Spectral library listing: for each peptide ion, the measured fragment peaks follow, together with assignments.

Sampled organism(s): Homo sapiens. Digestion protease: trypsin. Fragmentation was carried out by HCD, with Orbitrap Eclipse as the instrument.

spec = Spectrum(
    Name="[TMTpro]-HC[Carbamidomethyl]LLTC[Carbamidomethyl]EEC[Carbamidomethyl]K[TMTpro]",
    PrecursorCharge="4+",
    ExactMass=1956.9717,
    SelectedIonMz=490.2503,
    peak_list={110.071: (4, "immonium H"), 116.016: 7, 119.081: 2, 136.075: 3, 194.647: 6, 199.071: 4, 207.643: 6, 221.640: (6, "b1²⁺"), 226.118: 5, 226.163: (2, "y1²⁺"), 227.048: 2, 230.153: 7, 230.170: 6, 233.180: 3, 240.098: 3, 241.082: (9, "int. EE-H2O"), 244.075: (3, "int. TC[Carbamidomethyl]-H2O"), 246.127: (5, "int. C[Carbamidomethyl]L-CO"), 256.151: 17, 259.092: (2, "int. EE"), 262.085: (6, "int. TC[Carbamidomethyl]"), 274.122: (3, "int. C[Carbamidomethyl]L"), 287.658: 44, 290.080: (5, "int. C[Carbamidomethyl]E"), 298.695: 4, 301.154: 3, 301.655: (100, "b2²⁺"), 305.214: (25, "cleaved tag"), 306.179: (8, "y2²⁺"), 310.183: 3, 312.693: 24, 314.672: 2, 344.200: 41, 358.197: (86, "b3²⁺"), 376.251: 3, 388.288: 8, 400.742: 10, 414.278: (8, "a1"), 414.740: (28, "b4²⁺"), 419.123: (2, "int. C[Carbamidomethyl]EE"), 442.273: (34, "b1"), 447.288: 4, 450.317: 2, 451.320: (67, "y1"), 456.258: (46, "b5-H2O²⁺"), 465.264: (8, "b5²⁺"), 473.777: 3, 511.294: 10, 513.726: 2, 522.239: 9, 522.741: 9, 545.279: (4, "b6²⁺"), 574.309: (5, "a2"), 580.362: 2, 594.324: (2, "y2-NH3"), 602.304: (23, "b2"), 611.350: (36, "y2"), 687.392: (5, "a3"), 715.387: (18, "b3"), 722.382: (2, "y3-H2O"), 740.393: (4, "y3"), 828.471: (9, "b4"), 911.508: (5, "b5-H2O"), 929.518: (3, "b5")}
)
Match confidence: 0.99

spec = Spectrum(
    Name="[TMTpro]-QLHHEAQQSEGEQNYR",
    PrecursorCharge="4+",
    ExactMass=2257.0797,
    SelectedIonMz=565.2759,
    peak_list={110.071: (18, "immonium H"), 112.335: 5, 112.374: 5, 140.368: 5, 171.076: 6, 175.118: (17, "y1"), 180.286: 5, 181.060: 6, 181.612: 29, 187.070: (6, "int. EG"), 198.086: 9, 199.071: 7, 240.097: 6, 267.108: (6, "int. HE"), 282.107: 6, 317.176: (11, "b5³⁺"), 320.134: 7, 321.154: (7, "y2-NH3"), 328.213: 7, 338.181: (12, "y2"), 340.855: (10, "b6³⁺"), 342.210: (6, "b3²⁺"), 346.530: 13, 374.544: 6, 383.541: (23, "b7³⁺"), 388.744: 5, 389.216: 6, 396.742: 17, 410.740: (42, "b4²⁺"), 420.552: 9, 433.271: (20, "b1"), 435.197: (7, "y3-NH3"), 449.234: 10, 452.223: (25, "y3"), 455.238: (5, "b9³⁺"), 458.287: 5, 461.264: 11, 466.202: (6, "int. HEAQ"), 475.261: (93, "b5²⁺"), 496.782: 10, 510.779: (99, "b6²⁺"), 519.293: 23, 546.355: (16, "b2"), 560.811: 15, 563.255: (15, "y4-NH3"), 574.308: 6, 574.808: (81, "b7²⁺"), 580.281: (47, "y4"), 583.322: 23, 624.842: 6, 638.837: (21, "b8²⁺"), 655.419: (9, "a3"), 673.347: (23, "b9-H2O²⁺"), 682.353: (11, "b9²⁺"), 683.414: (53, "b3"), 709.325: (13, "y5"), 749.320: (8, "y6-NH3"), 766.345: (100, "y6"), 792.476: (6, "a4"), 820.471: (7, "b4"), 877.377: (13, "y7-H2O"), 895.387: (28, "y7"), 982.418: (22, "y8"), 1020.549: (7, "b6")}
)
Match confidence: 0.99

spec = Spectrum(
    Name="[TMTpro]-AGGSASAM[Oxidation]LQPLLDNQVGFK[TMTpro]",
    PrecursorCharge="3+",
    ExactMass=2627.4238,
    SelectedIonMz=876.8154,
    peak_list={120.081: (9, "immonium F"), 148.861: 8, 148.865: 8, 148.869: 11, 148.874: 26, 148.879: 24, 148.884: 11, 148.887: 9, 148.892: 10, 181.607: 13, 181.614: 20, 183.149: (39, "int. PL-CO"), 211.144: (37, "int. PL"), 226.118: (8, "int. QP"), 230.170: 12, 233.131: 12, 305.214: (20, "cleaved tag"), 315.680: 13, 324.228: (9, "int. PLL"), 324.685: 11, 350.191: 12, 358.135: (7, "int. DNQ"), 359.196: 66, 368.201: 10, 376.251: (21, "b1"), 380.718: 7, 394.714: 70, 403.720: 16, 418.299: 7, 433.273: (8, "b2"), 439.255: (23, "int. PLLD"), 451.319: (68, "y1"), 468.232: 14, 477.237: 19, 480.776: 13, 487.783: 9, 490.294: (8, "b3"), 522.357: 8, 559.315: (8, "b4-H2O"), 565.810: 9, 577.326: (22, "b4"), 598.388: (20, "y2"), 630.352: (9, "b5-H2O"), 648.363: (41, "b5"), 655.409: (100, "y3"), 664.331: 9, 681.355: (11, "int. PLLDNQ"), 707.401: (8, "a6"), 717.384: (46, "b6-H2O"), 735.396: (45, "b6"), 747.467: 18, 754.477: (38, "y4"), 788.422: (16, "b7-H2O"), 806.432: (58, "b7"), 889.469: (27, "b8-CH4SO"), 953.467: (42, "b8"), 961.542: 7, 996.579: (15, "y6"), 1002.553: (14, "b9-CH4SO"), 1066.550: (17, "b9"), 1111.605: (11, "y7"), 1130.610: (18, "b10-CH4SO"), 1194.608: (26, "b10"), 1434.822: (12, "y10")}
)
Match confidence: 0.99